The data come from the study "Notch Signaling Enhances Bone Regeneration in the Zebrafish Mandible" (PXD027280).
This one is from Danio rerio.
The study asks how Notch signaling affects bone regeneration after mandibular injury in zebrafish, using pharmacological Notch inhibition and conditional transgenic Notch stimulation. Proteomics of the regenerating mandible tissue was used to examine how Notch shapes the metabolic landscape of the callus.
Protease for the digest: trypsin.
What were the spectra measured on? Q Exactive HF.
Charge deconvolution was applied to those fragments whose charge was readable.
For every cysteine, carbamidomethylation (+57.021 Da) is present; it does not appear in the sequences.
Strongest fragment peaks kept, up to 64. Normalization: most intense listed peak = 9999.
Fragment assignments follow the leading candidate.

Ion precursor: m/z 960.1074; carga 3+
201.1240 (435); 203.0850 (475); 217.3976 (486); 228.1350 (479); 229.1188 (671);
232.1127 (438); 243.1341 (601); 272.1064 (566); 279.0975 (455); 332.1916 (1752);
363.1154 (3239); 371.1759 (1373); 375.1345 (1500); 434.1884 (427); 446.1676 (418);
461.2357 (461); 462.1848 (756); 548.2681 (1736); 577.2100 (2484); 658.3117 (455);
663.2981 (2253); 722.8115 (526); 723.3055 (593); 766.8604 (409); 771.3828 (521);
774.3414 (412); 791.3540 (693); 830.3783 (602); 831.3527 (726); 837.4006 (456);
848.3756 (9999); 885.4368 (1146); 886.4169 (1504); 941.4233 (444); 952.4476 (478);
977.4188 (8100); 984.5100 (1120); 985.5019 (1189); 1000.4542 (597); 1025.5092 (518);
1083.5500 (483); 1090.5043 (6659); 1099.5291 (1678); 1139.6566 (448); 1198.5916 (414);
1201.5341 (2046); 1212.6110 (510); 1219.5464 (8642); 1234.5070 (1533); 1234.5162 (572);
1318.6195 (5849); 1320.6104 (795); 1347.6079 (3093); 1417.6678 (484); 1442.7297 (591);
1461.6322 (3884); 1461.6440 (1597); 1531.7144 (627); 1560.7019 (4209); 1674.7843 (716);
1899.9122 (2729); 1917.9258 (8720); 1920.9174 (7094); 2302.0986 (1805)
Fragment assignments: {"y3": 332.1916, "y4": 461.2357, "y5": 548.2681, "y6": 663.2981, "y7": 791.3540, "y8": 848.3756, "y9": 977.4188, "y10": 1090.5043, "y11": 1219.5464, "y12": 1318.6195, "y13": 1417.6678, "y14": 1531.7144, "y21": 2302.0986, "b2": 203.0850, "b3": 363.1154, "b4": 462.1848, "b5": 577.2100, "b11": 1234.5070, "b12": 1347.6079, "b13": 1461.6322, "b14": 1560.7019, "y8-NH3": 831.3527, "y11-H2O": 1201.5341, "b13-NH3²⁺": 722.8115, "a4": 434.1884, "internal VE-CO": 201.1240, "internal LN": 228.1350, "internal VE": 229.1188, "internal EL": 243.1341, "internal CVD": 375.1345, "internal ACVD": 446.1676}
Leading candidate: MACVDPSTKDELNVVEIEGQDSEGQK (confidence 99%)
Precursor mass error: -0.2 ppm
Matched intensity: 66%
Backbone bonds with an ion: 17 of 25
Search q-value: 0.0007
Taxon: Danio rerio
Precursor neutral mass: 2877.300 Da